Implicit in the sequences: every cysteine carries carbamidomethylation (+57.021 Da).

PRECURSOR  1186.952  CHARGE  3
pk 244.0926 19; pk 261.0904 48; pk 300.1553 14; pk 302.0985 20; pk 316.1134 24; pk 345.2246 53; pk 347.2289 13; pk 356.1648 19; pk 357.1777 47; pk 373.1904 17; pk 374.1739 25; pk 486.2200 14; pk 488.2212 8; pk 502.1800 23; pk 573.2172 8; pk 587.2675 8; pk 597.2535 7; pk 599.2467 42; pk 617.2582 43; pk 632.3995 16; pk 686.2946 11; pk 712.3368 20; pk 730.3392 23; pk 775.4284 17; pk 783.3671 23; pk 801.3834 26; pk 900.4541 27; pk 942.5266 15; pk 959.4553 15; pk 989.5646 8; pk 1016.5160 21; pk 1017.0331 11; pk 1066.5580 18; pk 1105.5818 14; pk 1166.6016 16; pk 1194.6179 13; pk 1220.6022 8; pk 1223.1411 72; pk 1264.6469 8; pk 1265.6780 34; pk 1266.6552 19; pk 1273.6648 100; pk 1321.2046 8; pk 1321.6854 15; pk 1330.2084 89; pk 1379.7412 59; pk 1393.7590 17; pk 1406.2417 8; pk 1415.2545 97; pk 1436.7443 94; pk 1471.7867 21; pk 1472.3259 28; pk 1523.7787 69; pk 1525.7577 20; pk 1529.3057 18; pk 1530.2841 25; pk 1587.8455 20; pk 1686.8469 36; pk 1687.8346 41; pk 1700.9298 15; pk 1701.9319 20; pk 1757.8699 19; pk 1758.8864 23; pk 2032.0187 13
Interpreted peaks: 345.2246 = y3, 775.4284 = y7, 989.5646 = y9, 1265.6780 = y11, 1393.7590 = y12, 1587.8455 = y14, 1700.9298 = y15, 2032.0187 = y18, 1016.5160 = y18++, 1194.6179 = y22++, 1223.1411 = y23++, 1273.6648 = y24++, 1330.2084 = y25++, 1379.7412 = y26++, 1415.2545 = y27++, 1471.7867 = y28++, 1529.3057 = y29++, 261.0904 = b2, 374.1739 = b3, 617.2582 = b5, 730.3392 = b6, 801.3834 = b7, 900.4541 = b8, 1264.6469 = y24-H2O++, 1321.2046 = y25-H2O++, 1321.6854 = y25-NH3++, 1406.2417 = y27-H2O++, 356.1648 = b3-H2O, 599.2467 = b5-H2O, 712.3368 = b6-H2O, 783.3671 = b7-H2O, 244.0926 = int. QD, 300.1553 = int. DIA, 357.1777 = int. LQD, 373.1904 = int. MLQ, 1701.9319 = y15 isotope
Interpretation: EMLQDIAVLTGGTVVSEDLGHKFETLTLTDLGR (confident, 99%)
Mods: none
Formula: C155H256N40O53S
Theoretical neutral mass: 3557.8287 Da
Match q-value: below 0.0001
From protein: Chaperonin GroEL 1 (groEL1, Q1D3Y5)
Residues: 287-319
Order taken from the database: E1-M2, G12-V15, S16-D18, G20-H21, F23-E24, T25-L26, T27-D30, L31-R33

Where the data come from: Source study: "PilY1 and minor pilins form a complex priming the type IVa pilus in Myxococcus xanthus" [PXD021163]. Sampled organism(s): Myxococcus xanthus DK 1622. The digest was prepared with trypsin. MS used: Q Exactive.